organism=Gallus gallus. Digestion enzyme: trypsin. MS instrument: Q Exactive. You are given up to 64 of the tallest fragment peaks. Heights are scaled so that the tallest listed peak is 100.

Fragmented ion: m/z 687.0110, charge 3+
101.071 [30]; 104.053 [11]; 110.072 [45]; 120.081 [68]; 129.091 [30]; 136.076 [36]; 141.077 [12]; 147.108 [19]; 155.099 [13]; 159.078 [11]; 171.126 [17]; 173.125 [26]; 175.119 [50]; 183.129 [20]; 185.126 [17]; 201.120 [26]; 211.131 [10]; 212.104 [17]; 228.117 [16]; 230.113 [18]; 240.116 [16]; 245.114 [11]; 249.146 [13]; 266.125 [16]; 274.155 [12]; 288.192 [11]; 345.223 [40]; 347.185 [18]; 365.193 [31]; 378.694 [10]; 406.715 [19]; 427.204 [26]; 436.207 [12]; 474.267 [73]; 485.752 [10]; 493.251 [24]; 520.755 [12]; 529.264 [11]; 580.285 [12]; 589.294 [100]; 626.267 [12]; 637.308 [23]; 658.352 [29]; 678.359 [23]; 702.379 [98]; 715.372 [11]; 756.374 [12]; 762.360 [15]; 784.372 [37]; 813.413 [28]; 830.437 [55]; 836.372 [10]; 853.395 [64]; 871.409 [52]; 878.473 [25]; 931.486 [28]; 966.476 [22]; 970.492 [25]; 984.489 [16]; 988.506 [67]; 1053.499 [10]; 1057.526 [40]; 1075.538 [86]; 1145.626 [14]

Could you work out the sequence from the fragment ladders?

Neutral precursor mass: 2058.011 Da, from m/z 687.0110 at charge 3+.

y series read C-terminus first; origin at water plus a proton (19.018):
y1 175.119: +156.101 = R
y3 345.223: +170.104 = tentatively A + V, or G + L/I, order unknown
y4 474.267: +129.044 = E
y5 589.294: +115.027 = D
y6 702.379: +113.085 = L/I
y7 830.437: +128.058 = Q
y8 931.486: +101.049 = T
y9 988.506: +57.020 = G
y10 1075.538: +87.032 = S
Last y ion to MH+: 983.48 = an unassigned stretch

b ladder, starting at 1.007 for a proton, read from the N-terminus:
b? 365.193: +364.186 = an unassigned stretch
b? 493.251: +128.058 = Q
b? 580.285: +87.034 = S
b? 637.308: +57.023 = G
b? 784.372: +147.064 = F
b? 871.409: +87.037 = S
b? 984.489: +113.080 = L/I

These steps get as far as {364.186}QSGFSLSGTQLDE{170.104}R, leaving the gaps open. L is written for L/I.

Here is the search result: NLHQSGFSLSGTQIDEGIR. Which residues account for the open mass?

NLH weighs 364.186, for the gap of 364.186.
GI weighs 170.106, for the gap of 170.104.
The whole peptide comes to 2058.013 Da, against 2058.011 measured.

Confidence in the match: 0.99
Marked peaks: 589.294 is y5, 702.379 is y6, 1075.538 is y10, 474.267 is y4, 120.081 is imm. F, 988.506 is y9, 853.395 is b8-H2O, 830.437 is y7, 871.409 is b8, 175.119 is y1, 110.072 is imm. H, 1057.526 is y10-H2O, 345.223 is y3, 784.372 is b7, 365.193 is b3, 101.071 is imm. Q, 931.486 is y8, 813.413 is y7-NH3, 427.204 is b8-H2O(2+), 970.492 is y9-H2O, 493.251 is b4, 637.308 is b6, 966.476 is b9-H2O, 406.715 is y7-H2O(2+), 347.185 is b3-H2O, 230.113 is int. TQ, 212.104 is int. TQ-H2O, 984.489 is b9, 266.125 is int. HQ, 756.374 is a7, 436.207 is b8(2+), 580.285 is b5, 529.264 is y10-H2O(2+), 159.078 is int. GT, 485.752 is y9-H2O(2+)